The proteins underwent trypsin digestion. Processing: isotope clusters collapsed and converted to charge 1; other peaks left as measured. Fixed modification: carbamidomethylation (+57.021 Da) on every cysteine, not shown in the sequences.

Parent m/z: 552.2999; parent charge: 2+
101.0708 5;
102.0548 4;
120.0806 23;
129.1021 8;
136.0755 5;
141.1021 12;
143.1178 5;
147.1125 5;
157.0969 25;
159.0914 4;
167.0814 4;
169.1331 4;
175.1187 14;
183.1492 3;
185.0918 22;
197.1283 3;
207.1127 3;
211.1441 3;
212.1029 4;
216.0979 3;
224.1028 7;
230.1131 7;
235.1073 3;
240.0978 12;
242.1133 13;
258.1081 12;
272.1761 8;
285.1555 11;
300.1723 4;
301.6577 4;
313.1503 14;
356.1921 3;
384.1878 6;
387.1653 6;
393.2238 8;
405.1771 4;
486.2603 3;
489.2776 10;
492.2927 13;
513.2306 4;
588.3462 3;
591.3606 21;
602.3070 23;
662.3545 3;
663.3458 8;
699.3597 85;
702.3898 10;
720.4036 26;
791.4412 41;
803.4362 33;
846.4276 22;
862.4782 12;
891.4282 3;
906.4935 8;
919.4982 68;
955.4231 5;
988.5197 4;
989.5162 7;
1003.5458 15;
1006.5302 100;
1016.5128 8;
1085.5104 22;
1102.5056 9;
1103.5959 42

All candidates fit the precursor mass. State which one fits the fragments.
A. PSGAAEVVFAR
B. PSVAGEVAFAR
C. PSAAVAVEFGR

Selected: A, PSGAAEVVFAR. b and y ions with a match: 14 for A, 5 for B and 4 for C.

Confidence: strong, 90%
Peaks accounted for: imm(E) 102.0548, imm(F) 120.0806, a2 157.0969, b2-H2O 167.0814, y1 175.1187, b2 185.0918, int(SGA) 216.0979, b3-H2O 224.1028, b3 242.1133, a4 285.1555, b4 313.1503, a5 356.1921, b5 384.1878, y3 393.2238, y4 492.2927, b6 513.2306, y5 591.3606, y6-H2O 702.3898, y6 720.4036, y7 791.4412, y8 862.4782, y9 919.4982, y10-H2O 988.5197, y10 1006.5302